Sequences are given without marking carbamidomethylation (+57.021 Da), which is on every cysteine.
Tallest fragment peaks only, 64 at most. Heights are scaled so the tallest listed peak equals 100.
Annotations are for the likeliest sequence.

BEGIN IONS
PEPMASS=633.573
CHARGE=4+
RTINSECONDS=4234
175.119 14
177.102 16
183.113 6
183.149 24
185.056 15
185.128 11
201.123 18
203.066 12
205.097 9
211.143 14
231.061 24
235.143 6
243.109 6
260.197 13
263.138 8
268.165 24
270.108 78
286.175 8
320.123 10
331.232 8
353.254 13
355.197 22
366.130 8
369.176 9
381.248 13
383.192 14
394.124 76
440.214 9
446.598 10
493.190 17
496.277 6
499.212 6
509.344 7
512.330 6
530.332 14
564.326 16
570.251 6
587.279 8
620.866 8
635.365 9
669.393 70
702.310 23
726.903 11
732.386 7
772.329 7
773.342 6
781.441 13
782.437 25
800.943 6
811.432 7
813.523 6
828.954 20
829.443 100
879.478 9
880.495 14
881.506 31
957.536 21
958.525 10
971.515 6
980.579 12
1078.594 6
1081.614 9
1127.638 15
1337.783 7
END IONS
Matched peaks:
260.197: y2 +LK
331.232: y3 +A
530.332: y5 +AQ
732.386: y7 +SD
829.443: y8 +P
957.536: y9 +K
1127.638: y11 +GL
564.326: y11++
620.866: y12++ +L
1337.783: y13 +P
669.393: y13++
446.598: y13+++
726.903: y14++ +D
828.954: y16++ +GF
971.515: y19++ +GDI
231.061: b2 +DD
394.124: b3 +Y
493.190: b4 +V
811.432: y8-H2O
203.066: a2
366.130: a3
177.102: int. GF-CO
183.149: int. PL-CO
185.128: int. AL
205.097: int. GF
211.143: int. PL
235.143: int. YV-CO
263.138: int. YV
268.165: int. PLG
270.108: int. PGD
320.123: int. GFD
369.176: int. VPGD
381.248: int. PLGL
383.192: int. PGDI
440.214: int. PGDIG
499.212: int. PSDAQ
509.344: int. PLGLK
570.251: int. PSDAQA
587.279: int. PGDIGF
Assignment: DDYVPGDIGFDPLGLKPSDAQALK (99%)
Matched intensity: 71%
Backbone bonds with an ion: 15 of 23
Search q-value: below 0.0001
Protein's organism: Phaeodactylum tricornutum
Neutral mass: 2530.263 Da

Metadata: This sample is of Phaeodactylum tricornutum origin. The sample: material: cells. Peptides were generated by digestion with trypsin. Instrument: Q Exactive Plus.